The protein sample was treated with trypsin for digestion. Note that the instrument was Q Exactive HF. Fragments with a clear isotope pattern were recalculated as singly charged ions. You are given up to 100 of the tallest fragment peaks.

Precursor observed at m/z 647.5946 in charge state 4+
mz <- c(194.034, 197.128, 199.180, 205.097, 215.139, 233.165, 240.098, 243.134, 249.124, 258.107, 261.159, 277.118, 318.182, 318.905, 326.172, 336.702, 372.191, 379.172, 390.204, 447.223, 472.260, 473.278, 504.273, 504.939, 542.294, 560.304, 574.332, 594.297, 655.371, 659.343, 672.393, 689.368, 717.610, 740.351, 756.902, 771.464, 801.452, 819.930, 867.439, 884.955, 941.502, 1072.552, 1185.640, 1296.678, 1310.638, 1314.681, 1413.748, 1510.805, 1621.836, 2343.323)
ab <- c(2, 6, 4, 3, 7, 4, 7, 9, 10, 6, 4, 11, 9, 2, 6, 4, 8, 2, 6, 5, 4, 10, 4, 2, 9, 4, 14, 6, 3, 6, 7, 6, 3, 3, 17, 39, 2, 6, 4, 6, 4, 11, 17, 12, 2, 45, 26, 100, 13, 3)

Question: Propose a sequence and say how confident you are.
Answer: EFLLGFLEQPVEIEGDVPFRPR [0.99]

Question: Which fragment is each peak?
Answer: {"672.393": "y5", "336.702": "y5(2+)", "771.464": "y6", "472.260": "y8(2+)", "1072.552": "y9", "1185.640": "y10", "1314.681": "y11", "1413.748": "y12", "1510.805": "y13", "504.273": "y13(3+)", "819.930": "y14(2+)", "277.118": "b2", "390.204": "b3", "560.304": "b5", "655.371": "y5-NH3", "1296.678": "y11-H2O", "1621.836": "y14-NH3", "372.191": "b3-H2O", "542.294": "b5-H2O", "689.368": "b6-H2O", "249.124": "a2", "197.128": "internal PV", "205.097": "internal GF", "215.139": "internal LE-CO", "233.165": "internal FL-CO", "240.098": "internal EQ-H2O", "243.134": "internal LE", "258.107": "internal EQ", "261.159": "internal FL", "318.182": "internal LGF", "326.172": "internal PVE", "447.223": "internal GFLE"}

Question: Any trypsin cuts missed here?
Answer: None were missed.

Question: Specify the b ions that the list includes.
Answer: b2, b3 and b5.